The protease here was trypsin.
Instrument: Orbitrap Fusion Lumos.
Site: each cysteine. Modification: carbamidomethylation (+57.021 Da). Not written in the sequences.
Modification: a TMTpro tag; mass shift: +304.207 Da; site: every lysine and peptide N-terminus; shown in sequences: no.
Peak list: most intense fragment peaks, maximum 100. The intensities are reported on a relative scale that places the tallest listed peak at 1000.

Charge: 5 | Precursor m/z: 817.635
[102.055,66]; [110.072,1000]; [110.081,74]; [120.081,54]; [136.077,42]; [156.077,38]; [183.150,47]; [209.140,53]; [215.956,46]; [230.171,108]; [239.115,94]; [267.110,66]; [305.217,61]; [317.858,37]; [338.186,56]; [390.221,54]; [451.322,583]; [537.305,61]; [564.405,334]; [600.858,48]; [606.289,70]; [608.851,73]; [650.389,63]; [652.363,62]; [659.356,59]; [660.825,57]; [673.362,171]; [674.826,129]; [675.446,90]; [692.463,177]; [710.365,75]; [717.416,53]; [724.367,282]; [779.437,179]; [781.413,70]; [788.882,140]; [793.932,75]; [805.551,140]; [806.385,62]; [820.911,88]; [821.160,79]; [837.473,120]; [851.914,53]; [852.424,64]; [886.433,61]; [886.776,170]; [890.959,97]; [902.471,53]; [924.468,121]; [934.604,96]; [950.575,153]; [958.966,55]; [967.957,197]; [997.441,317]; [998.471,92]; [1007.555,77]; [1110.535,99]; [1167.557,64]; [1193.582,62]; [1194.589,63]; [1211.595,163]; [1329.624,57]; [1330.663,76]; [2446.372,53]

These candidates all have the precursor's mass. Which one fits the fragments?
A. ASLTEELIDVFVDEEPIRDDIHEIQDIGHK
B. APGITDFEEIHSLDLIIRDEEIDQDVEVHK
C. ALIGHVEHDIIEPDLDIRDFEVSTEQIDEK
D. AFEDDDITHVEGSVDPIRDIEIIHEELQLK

AFEDDDITHVEGSVDPIRDIEIIHEELQLK, candidate D.

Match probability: 0.99
Peak labels:
451.322 y1 +K
564.405 y2 +L
692.463 y3 +Q
805.551 y4 +L
934.604 y5 +E
600.858 y7 2+ +HE
717.416 y15 3+
652.363 b3 +AFE
997.441 b6 +DDD
1110.535 b7 +I
1211.595 b8 +T
674.826 b9 2+ +H
724.367 b10 2+ +V
788.882 b11 2+ +E
967.957 b15 2+
1329.624 b21 2+
886.776 b21 3+
924.468 b22 3+ +I
675.446 y3-NH3
1193.582 b8-H2O
851.914 b13-H2O 2+
958.966 b15-H2O 2+
239.115 int(TH)
267.110 int(HE)
338.186 int(THV)
102.055 E immonium
110.072 H immonium
120.081 F immonium
305.217 whole tag
1194.589 b8-H2O 13C